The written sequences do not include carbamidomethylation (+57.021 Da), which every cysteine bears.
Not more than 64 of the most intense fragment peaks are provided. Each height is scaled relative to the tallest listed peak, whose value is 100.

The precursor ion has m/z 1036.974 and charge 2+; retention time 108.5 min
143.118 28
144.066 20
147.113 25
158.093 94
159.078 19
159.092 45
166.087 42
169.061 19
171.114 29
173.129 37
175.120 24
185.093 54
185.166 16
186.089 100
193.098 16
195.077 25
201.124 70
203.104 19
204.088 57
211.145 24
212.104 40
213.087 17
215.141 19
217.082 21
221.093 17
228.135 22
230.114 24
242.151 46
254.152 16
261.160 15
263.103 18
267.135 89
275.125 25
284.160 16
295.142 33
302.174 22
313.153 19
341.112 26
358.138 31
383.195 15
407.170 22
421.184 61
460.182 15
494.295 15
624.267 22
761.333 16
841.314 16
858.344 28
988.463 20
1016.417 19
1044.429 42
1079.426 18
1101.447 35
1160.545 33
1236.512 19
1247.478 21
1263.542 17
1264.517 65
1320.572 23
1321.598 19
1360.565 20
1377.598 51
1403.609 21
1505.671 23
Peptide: NAGDFDTHWGYLQTTVTF, 99%
Formula: C95H129N23O30
Calculated mass: 2071.9276 Da
Bonds covered: 10 of 17
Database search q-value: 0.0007
Protein match: Putative outer membrane protein (OMP) (KSMBR1_1628, Q1PZX1)
Protein positions: 539-556
Order not fixed by the main ion series: N1-A2, G3-D4, F5-H8, T14-V16
Fragment ions: y(1) (166.09) | y(2) (267.14) | b(2) (186.09) | b(4) (358.14) | b(8) (858.34) | b(9) (1044.43) | b(10) (1101.45) | b(11) (1264.52) | b(12) (1377.60) | b(13) (1505.67) | b(2)-NH3 (169.06) | b(4)-NH3 (341.11) | b(8)-NH3 (841.31) | b(11)-NH3 (1247.48) | b(12)-NH3 (1360.57) | a(2) (158.09) | a(11) (1236.51) | int. TTV-H2O (284.16) | int. TTV (302.17) | W immonium (159.09)

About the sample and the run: Organisms in this study: Candidatus Kuenenia stuttgartensis and Candidatus Brocadia sapporoensis. Conditions of this sample: material: enrichment culture biomass. The proteins had been digested by trypsin. For these measurements the instrument was Q Exactive and fragmentation was done by HCD.